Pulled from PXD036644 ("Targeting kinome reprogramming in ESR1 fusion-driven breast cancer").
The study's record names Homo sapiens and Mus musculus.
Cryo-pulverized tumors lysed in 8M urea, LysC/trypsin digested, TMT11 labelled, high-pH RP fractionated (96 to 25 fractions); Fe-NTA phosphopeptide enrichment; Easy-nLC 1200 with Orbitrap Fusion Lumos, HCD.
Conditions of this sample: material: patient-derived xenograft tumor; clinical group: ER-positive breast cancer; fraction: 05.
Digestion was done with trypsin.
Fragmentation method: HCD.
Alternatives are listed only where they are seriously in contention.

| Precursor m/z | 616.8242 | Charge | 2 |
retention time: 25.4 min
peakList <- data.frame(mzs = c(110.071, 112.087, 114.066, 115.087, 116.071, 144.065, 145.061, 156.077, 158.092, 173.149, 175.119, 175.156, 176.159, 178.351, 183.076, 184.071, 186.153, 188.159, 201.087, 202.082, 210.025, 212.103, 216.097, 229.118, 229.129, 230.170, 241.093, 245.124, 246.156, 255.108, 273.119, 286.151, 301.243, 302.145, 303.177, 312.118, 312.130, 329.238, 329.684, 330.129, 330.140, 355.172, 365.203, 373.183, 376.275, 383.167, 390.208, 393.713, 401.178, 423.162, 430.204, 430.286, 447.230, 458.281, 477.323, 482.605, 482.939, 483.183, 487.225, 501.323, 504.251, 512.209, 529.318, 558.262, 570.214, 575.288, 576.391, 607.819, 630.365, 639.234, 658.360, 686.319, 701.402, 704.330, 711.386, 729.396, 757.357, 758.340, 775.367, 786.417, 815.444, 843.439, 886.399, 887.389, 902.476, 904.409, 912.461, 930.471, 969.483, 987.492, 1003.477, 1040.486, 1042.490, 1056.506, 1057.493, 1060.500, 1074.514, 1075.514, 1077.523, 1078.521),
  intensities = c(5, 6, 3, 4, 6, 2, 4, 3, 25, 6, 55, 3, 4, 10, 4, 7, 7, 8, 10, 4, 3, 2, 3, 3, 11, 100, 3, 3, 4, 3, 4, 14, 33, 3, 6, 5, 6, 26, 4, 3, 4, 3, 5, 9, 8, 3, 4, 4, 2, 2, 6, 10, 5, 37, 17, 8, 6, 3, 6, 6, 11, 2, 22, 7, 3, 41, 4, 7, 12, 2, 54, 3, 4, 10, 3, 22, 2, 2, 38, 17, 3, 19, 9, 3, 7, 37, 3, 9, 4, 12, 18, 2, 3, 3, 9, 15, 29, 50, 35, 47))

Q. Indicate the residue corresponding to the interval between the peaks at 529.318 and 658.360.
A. Delta = 129.042; match: glutamate (E) (residue mass 129.043).

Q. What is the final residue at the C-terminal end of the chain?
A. R, arginine.

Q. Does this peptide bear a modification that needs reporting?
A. Yes, it is modified: a TMT 6/10/11-plex tag on the N-terminus.

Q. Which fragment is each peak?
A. 175.12 y1 | 246.16 y2 | 303.18 y3 | 390.21 y4 | 447.23 y5 | 504.25 y6 | 575.29 y7 | 704.33 y8 | 775.37 y9 | 904.41 y10 | 329.24 b1 | 458.28 b2 | 529.32 b3 | 658.36 b4 | 729.40 b5 | 786.42 b6 | 843.44 b7 | 930.47 b8 | 987.49 b9 | 158.09 y1-17 | 229.13 y2-17 | 286.15 y3-17 | 373.18 y4-17 | 430.20 y5-17 | 487.23 y6-17 | 558.26 y7-17 | 686.32 y8-18 | 757.36 y9-18 | 758.34 y9-17 | 886.40 y10-18 | 887.39 y10-17 | 711.39 b5-18 | 912.46 b8-18 | 969.48 b9-18 | 301.24 a1 | 430.29 a2 | 501.32 a3 | 630.37 a4 | 701.40 a5 | 815.44 a7 | 902.48 a8 | 607.82 prec-18^2 | 145.06 internal GS | 183.08 internal EA-18 | 184.07 internal GGS-18 | 201.09 internal EA | 202.08 internal GGS | 216.10 internal SGA | 273.12 internal AGGS | 312.12 internal EAE-18 | 330.13 internal EAE | 112.09 imm. R-17 | 230.17 intact tag

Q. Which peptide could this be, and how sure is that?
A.
#1 [TMT6plex]-VEAEAGGSGAR, probability 99%